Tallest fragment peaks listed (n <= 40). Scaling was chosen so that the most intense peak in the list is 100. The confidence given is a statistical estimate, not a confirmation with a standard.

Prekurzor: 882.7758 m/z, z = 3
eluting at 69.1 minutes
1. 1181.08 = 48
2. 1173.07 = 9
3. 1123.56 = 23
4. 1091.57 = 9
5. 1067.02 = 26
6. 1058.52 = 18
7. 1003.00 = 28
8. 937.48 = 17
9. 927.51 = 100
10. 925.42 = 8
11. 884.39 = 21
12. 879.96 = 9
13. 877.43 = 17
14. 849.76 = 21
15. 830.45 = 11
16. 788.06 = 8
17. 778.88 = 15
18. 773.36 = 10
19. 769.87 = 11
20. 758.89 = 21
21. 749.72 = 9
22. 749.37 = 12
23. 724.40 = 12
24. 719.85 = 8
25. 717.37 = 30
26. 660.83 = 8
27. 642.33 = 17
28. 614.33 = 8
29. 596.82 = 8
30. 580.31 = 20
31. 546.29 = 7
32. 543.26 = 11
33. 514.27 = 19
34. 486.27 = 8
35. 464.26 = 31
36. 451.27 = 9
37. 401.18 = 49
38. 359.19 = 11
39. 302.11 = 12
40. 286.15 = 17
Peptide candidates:
1) VWDLQMDNKPVETYPIHEYLR (almost certain, 99%)
Mods: none
Molecular formula: C121H180N30O35S
Cleavages seen: 14 of 20
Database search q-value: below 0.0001
Neutral mass: 2645.306 Da
Order taken from the database: V1-W2, N8-K9, P10-V11, E12-T13, Y19-R21
Ion assignments:
1. 1181.08 = 48 (y(19)++)
2. 1173.07 = 9 (?)
3. 1123.56 = 23 (y(18)++)
4. 1091.57 = 9 (?)
5. 1067.02 = 26 (y(17)++)
6. 1058.52 = 18 (y(17)-NH3++)
7. 1003.00 = 28 (y(16)++)
8. 937.48 = 17 (y(15)++)
9. 927.51 = 100 (y(7))
10. 925.42 = 8 (?)
11. 884.39 = 21 (?)
12. 879.96 = 9 (y(14)++)
13. 877.43 = 17 (?)
14. 849.76 = 21 (?)
15. 830.45 = 11 (y(6))
16. 788.06 = 8 (?)
17. 778.88 = 15 (b(13)++)
18. 773.36 = 10 (b(6))
19. 769.87 = 11 (b(13)-H2O++)
20. 758.89 = 21 (y(12)++)
21. 749.72 = 9 (?)
22. 749.37 = 12 (?)
23. 724.40 = 12 (?)
24. 719.85 = 8 (?)
25. 717.37 = 30 (y(5))
26. 660.83 = 8 (y(10)++)
27. 642.33 = 17 (b(5))
28. 614.33 = 8 (a(5))
29. 596.82 = 8 (?)
30. 580.31 = 20 (y(4))
31. 546.29 = 7 (?)
32. 543.26 = 11 (internal-WDLQ)
33. 514.27 = 19 (b(4))
34. 486.27 = 8 (a(4))
35. 464.26 = 31 (y(7)++)
36. 451.27 = 9 (y(3))
37. 401.18 = 49 (b(3))
38. 359.19 = 11 (y(5)++)
39. 302.11 = 12 (internal-WD)
40. 286.15 = 17 (b(2))

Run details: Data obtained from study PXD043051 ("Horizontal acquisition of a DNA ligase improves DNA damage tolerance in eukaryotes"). This sample is of Adineta vaga origin. Conditions of this sample: material: whole animal soluble protein extract. Protease used: trypsin. Acquisition was done on timsTOF Pro.